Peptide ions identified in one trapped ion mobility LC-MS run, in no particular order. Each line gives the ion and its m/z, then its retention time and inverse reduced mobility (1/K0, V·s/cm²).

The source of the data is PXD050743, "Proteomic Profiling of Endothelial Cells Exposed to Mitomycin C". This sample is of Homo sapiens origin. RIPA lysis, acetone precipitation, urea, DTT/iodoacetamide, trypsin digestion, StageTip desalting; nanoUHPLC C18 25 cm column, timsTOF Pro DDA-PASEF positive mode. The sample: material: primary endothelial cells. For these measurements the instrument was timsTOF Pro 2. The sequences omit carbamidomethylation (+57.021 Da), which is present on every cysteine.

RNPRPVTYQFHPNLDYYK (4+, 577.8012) RT 26.2 min; 1/K0 = 0.917
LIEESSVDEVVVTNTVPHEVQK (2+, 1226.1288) RT 35.8 min; 1/K0 = 1.390
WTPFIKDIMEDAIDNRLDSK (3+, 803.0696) RT 57.1 min; 1/K0 = 1.024
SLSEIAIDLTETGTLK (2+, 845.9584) RT 54.3 min; 1/K0 = 1.165
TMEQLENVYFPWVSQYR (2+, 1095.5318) RT 59.2 min; 1/K0 = 1.258
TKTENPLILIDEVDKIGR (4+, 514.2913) RT 52.4 min; 1/K0 = 0.823
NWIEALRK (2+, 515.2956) RT 26.0 min; 1/K0 = 0.864
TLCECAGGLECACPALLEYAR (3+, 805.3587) RT 47.8 min; 1/K0 = 0.973
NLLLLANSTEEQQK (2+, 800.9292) RT 36.2 min; 1/K0 = 1.109
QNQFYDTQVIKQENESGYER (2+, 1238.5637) RT 23.3 min; 1/K0 = 1.318
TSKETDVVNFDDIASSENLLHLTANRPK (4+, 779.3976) RT 48.8 min; 1/K0 = 0.997
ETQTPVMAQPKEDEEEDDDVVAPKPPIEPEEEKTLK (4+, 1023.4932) RT 30.5 min; 1/K0 = 1.139
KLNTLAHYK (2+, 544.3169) RT 8.7 min; 1/K0 = 0.906
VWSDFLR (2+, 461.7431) RT 38.5 min; 1/K0 = 0.835
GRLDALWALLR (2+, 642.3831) RT 57.9 min; 1/K0 = 0.961
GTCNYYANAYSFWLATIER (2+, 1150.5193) RT 61.1 min; 1/K0 = 1.249
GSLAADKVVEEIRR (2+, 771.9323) RT 24.0 min; 1/K0 = 1.087
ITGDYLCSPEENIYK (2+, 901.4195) RT 31.6 min; 1/K0 = 1.115
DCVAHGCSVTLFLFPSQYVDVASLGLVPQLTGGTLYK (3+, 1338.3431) RT 63.6 min; 1/K0 = 1.229
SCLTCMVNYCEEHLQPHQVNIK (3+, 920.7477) RT 36.0 min; 1/K0 = 1.074
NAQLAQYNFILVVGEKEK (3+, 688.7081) RT 49.1 min; 1/K0 = 0.985
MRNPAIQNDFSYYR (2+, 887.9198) RT 26.3 min; 1/K0 = 1.108
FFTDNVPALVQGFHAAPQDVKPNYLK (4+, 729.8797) RT 52.2 min; 1/K0 = 1.012
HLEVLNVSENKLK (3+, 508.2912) RT 22.3 min; 1/K0 = 0.858
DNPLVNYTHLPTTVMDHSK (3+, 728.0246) RT 41.7 min; 1/K0 = 0.963
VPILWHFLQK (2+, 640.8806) RT 51.7 min; 1/K0 = 0.970
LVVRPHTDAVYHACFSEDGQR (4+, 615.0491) RT 19.9 min; 1/K0 = 0.976
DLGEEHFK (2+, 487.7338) RT 11.8 min; 1/K0 = 0.839
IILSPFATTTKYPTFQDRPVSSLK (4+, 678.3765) RT 46.5 min; 1/K0 = 0.965
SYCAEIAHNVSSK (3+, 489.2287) RT 13.5 min; 1/K0 = 0.794
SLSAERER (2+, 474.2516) RT 5.9 min; 1/K0 = 0.848
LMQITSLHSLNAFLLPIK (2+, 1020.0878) RT 60.5 min; 1/K0 = 1.284
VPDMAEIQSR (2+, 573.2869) RT 19.7 min; 1/K0 = 0.902
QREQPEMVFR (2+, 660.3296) RT 17.5 min; 1/K0 = 0.973
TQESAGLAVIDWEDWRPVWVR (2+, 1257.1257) RT 60.7 min; 1/K0 = 1.461
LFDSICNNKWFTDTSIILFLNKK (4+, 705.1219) RT 60.6 min; 1/K0 = 0.936
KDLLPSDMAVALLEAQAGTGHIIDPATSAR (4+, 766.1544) RT 59.4 min; 1/K0 = 0.970
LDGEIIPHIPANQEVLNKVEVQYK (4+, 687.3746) RT 46.3 min; 1/K0 = 0.981
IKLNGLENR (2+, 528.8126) RT 15.6 min; 1/K0 = 0.900
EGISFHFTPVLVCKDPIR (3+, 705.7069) RT 48.3 min; 1/K0 = 0.964
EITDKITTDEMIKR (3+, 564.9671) RT 21.3 min; 1/K0 = 0.845
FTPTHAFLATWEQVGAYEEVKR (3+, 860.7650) RT 50.3 min; 1/K0 = 1.088
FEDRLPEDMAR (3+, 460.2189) RT 21.4 min; 1/K0 = 0.776
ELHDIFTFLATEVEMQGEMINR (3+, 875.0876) RT 63.3 min; 1/K0 = 0.988
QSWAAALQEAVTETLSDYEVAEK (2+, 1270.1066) RT 63.4 min; 1/K0 = 1.361